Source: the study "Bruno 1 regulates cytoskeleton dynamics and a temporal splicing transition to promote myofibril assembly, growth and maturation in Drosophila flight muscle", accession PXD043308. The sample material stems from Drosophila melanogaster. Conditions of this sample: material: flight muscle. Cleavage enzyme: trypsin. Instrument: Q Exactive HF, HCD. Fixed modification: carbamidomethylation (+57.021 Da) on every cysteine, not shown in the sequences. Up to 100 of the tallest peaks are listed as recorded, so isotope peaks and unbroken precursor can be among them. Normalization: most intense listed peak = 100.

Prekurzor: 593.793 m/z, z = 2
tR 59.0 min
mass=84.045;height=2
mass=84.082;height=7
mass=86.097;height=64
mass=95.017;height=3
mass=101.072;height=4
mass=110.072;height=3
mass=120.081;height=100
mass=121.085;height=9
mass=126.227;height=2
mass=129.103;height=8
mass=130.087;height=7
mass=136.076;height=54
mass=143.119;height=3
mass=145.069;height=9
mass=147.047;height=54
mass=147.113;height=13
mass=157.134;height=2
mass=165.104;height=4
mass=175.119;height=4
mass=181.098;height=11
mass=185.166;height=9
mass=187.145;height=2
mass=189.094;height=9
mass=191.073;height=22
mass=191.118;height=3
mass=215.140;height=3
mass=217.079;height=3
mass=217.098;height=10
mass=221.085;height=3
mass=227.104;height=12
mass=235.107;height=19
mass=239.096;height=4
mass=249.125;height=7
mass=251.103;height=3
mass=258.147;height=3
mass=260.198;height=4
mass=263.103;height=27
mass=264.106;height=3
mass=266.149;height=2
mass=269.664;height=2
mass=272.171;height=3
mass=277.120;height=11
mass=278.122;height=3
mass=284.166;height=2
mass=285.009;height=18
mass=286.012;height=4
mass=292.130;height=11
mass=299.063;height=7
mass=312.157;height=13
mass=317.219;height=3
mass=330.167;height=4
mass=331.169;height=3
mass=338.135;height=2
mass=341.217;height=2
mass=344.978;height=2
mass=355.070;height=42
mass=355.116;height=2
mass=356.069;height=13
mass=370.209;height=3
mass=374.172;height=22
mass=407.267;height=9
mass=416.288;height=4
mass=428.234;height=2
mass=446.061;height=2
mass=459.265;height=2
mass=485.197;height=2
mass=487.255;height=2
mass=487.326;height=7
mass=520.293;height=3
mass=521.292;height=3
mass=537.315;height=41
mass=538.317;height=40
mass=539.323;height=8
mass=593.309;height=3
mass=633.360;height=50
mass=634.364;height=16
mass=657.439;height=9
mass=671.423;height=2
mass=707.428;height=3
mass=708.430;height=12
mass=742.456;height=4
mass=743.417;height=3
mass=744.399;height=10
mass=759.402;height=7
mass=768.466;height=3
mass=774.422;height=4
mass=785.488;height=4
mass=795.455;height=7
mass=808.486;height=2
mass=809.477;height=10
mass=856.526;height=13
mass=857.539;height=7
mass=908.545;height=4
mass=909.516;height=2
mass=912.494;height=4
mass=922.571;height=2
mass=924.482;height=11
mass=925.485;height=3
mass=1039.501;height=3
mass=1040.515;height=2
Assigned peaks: y1 = 147.113 | y2 = 260.198 | y3 = 407.267 | y5 = 633.360 | y7 = 924.482 | y8 = 1039.501 | b2 = 263.103 | y1-H2O = 129.103 | y1-NH3 = 130.087 | y6-H2O = 743.417 | y6-NH3 = 744.399 | a2 = 235.107 | internal-PE = 227.104 | internal-EF-CO = 249.125 | internal-EF = 277.120 | internal-YQ = 292.130 | internal-PEF = 374.172 | internal-PEFL = 487.255 | imm E-H2O = 84.045 | imm K-NH3 = 84.082 | imm L/I = 86.097 | imm Q = 101.072 | imm F = 120.081 | imm Y = 136.076 | imm F M+1 = 121.085 | b2 M+1 = 264.106 | internal-EF M+1 = 278.122 | y5 M+1 = 634.364 | y7 M+1 = 925.485
Rank 1: FDYQPEFLK - 99%
Elemental formula: C58H79N11O16
Calculated monoisotopic mass: 1185.5706 Da
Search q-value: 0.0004
Organism: Drosophila melanogaster
Measured neutral mass: 1185.571 Da